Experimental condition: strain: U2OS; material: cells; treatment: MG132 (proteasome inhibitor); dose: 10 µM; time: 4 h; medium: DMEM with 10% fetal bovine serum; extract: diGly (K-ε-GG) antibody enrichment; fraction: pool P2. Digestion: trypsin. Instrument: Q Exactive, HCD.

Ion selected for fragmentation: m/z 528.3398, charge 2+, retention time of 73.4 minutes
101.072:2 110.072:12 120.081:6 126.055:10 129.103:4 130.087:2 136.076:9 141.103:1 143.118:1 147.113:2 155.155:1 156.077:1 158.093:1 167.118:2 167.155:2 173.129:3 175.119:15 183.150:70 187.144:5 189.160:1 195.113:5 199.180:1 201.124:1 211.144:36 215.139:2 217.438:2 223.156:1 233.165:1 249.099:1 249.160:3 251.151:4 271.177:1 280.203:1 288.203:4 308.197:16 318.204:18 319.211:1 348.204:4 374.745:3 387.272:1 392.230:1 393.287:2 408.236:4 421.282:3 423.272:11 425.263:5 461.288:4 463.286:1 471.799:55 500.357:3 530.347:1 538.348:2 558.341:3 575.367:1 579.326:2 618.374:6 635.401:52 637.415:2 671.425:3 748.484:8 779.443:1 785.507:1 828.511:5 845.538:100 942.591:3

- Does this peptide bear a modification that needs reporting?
  No, none to report.

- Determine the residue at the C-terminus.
  R = arginine.

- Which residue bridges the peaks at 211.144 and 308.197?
  The residue matching the gap of 97.053 is proline (P), residue mass 97.053.

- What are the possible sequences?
  LPPLPLHIR
Match confidence: almost certain

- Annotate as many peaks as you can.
  845.54: y7 | 183.15: a2 | 471.80: y8^2 | 635.40: y5 | 211.14: b2 | 318.20: y5^2 | 308.20: b3 | 175.12: y1 | 110.07: Imm-H | 423.27: y7^2 | 748.48: y6 | 618.37: y5-NH3 | 828.51: y7-NH3 | 195.11: internal PP | 425.26: y3 | 348.20: internal PLH | 408.24: y3-NH3 | 251.15: internal LH | 461.29: internal LPLH | 288.20: y2 | 374.75: y6^2 | 558.34: internal PLPLH | 942.59: y8 | 671.43: internal PLPLHI | 421.28: b4 | 538.35: y4 | 167.12: internal PP-CO | 393.29: a4 | 223.16: internal LH-CO | 158.09: y1-NH3 | 280.20: a3 | 463.29: y8-NH3^2 | 271.18: y2-NH3

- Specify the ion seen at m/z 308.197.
  m/z 308.197 is due to b3, that is, the first 3 residues (LPP), charge 1+.

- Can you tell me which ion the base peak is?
  m/z 845.538 is y7: the last 7 residues (PLPLHIR), charge 1+.

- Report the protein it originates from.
  Phosphatase and actin regulator 4 (PHACTR4, Q8IZ21), residues 412 to 420.

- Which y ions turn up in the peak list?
  y1, y2, y3, y4, y5, y6, y7 and y8.